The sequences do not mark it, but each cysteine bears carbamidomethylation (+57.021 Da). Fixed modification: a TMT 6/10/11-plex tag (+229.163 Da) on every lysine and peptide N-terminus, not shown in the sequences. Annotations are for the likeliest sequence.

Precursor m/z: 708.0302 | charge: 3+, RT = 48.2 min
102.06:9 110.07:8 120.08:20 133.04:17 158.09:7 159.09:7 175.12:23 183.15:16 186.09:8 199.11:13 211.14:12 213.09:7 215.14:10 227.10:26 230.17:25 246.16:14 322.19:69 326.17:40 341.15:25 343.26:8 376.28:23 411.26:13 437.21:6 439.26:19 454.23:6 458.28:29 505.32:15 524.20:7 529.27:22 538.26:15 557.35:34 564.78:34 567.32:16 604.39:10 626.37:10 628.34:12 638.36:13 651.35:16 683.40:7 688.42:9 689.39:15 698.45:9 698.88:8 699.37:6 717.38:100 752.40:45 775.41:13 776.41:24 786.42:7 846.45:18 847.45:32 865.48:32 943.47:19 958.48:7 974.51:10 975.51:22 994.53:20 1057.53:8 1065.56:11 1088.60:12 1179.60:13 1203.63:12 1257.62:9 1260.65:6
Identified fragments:
- y1, 175.12
- y2, 322.19
- y3, 437.21
- y4, 538.26
- y5, 651.35
- y5 2+, 326.17
- y6, 752.40
- y7, 865.48
- y8, 994.53
- y9, 1065.56
- y10, 1179.60
- b1, 343.26
- b2, 458.28
- b3, 557.35
- b4, 717.38
- b6, 943.47
- b7, 1057.53
- b9, 1257.62
- y1-NH3, 158.09
- y7-H2O, 847.45
- b4-H2O, 699.37
- a4, 689.39
- internal NA, 186.09
- internal PE-CO, 199.11
- internal IT, 215.14
- internal PE, 227.10
- internal PEN, 341.15
- imm. E, 102.06
- imm. F, 120.08
- imm. C(cam), 133.04
- whole tag, 230.17
Interpretation: IDVCPENAEITLTDFR (99%)
Modifications: only the fixed ones; Chemical formula: C89[13C]4H149N22[15N]O31S; Monoisotopic mass: 2121.0615 Da; Precursor mass error: +3.4 ppm; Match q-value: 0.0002; Protein match: Thrombospondin-4 (Thbs4, P49744); Location: 735-750; Taxon: Rattus norvegicus

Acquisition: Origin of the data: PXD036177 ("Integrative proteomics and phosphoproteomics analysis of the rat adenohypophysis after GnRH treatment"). Sample source (organism): Rattus norvegicus. Proteins were proteolysed with trypsin. Instrument used: Q Exactive HF. Fragmentation used: HCD.